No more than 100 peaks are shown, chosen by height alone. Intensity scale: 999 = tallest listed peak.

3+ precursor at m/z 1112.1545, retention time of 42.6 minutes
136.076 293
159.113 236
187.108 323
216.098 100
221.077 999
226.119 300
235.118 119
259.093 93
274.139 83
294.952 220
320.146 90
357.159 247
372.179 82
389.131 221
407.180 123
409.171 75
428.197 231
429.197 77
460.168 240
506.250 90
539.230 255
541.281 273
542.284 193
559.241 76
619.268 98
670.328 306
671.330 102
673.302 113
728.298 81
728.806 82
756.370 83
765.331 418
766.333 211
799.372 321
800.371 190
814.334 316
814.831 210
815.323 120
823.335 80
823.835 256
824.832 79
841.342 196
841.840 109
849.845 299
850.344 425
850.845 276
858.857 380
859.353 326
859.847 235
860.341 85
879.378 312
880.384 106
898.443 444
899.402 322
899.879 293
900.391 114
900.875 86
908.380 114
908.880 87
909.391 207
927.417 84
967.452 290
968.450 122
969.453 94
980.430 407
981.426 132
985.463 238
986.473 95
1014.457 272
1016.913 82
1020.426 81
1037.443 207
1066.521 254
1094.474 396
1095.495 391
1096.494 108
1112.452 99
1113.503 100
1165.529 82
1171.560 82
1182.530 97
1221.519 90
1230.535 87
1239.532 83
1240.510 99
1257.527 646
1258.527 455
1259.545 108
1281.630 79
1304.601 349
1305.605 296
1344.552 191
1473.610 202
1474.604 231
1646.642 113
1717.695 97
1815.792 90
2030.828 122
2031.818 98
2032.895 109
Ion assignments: 221.08 [y2], 320.15 [y3], 407.18 [y4], 506.25 [y5], 1304.60 [y12], 235.12 [b2], 765.33 [b6], 879.38 [b7], 980.43 [b8], 1037.44 [b9], 1094.47 [b10], 1257.53 [b11], 1344.55 [b12], 1473.61 [b13], 823.34 [b15 2+], 858.86 [b16 2+], 1815.79 [b17], 908.38 [b17 2+], 2030.83 [b19], 619.27 [b5-H2O], 1020.43 [b9-NH3], 539.23 [b10-NH3 2+], 1239.53 [b11-H2O], 1240.51 [b11-NH3], 728.30 [b13-H2O 2+], 728.81 [b13-NH3 2+], 814.33 [b15-H2O 2+], 849.85 [b16-H2O 2+], 850.34 [b16-NH3 2+], 899.88 [b17-NH3 2+], 159.11 [int(VS-CO)], 187.11 [int(VS)], 216.10 [int(NT)], 226.12 [int(QP)], 259.09 [int(EE)], 274.14 [int(SVS)], 357.16 [int(PQM)], 372.18 [int(LEE)], 389.13 [int(SEGD)], 428.20 [int(PQMA)], 541.28 [int(PQMAL)], 670.33 [int(PQMALE)], 136.08 [Imm-Y], 429.20 [int(PQMA) 13C], 542.28 [int(PQMAL) 13C], 671.33 [int(PQMALE) 13C], 766.33 [b6 13C], 814.83 [b15-H2O 2+ 13C], 850.85 [b16-NH3 2+ 13C], 859.35 [b16 2+ 13C], 859.85 [b16 2+ 13C2], 860.34 [b16 2+ 13C3], 880.38 [b7 13C], 908.88 [b17 2+ 13C], 981.43 [b8 13C], 1258.53 [b11 13C], 1305.61 [y12 13C], 1474.60 [b13 13C], 2031.82 [b19 13C]
Peptide call: HPESWQNTGGYSEGDAVSQPQMALEEVSVSD (0.99)
Mods: none; Elemental formula: C140H208N38O55S; Theoretical neutral mass: 3333.4368 Da; Share of listed intensity explained: 68%; Backbone bonds with an ion: 17 of 30; Protein match: RNA polymerase II elongation factor ELL3 (ELL3, Q9HB65); Residues: 136-166; Protein's organism: Homo sapiens; Observed mass: 3333.442 Da

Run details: Sample species: Homo sapiens. Spectra were acquired by HCD fragmentation.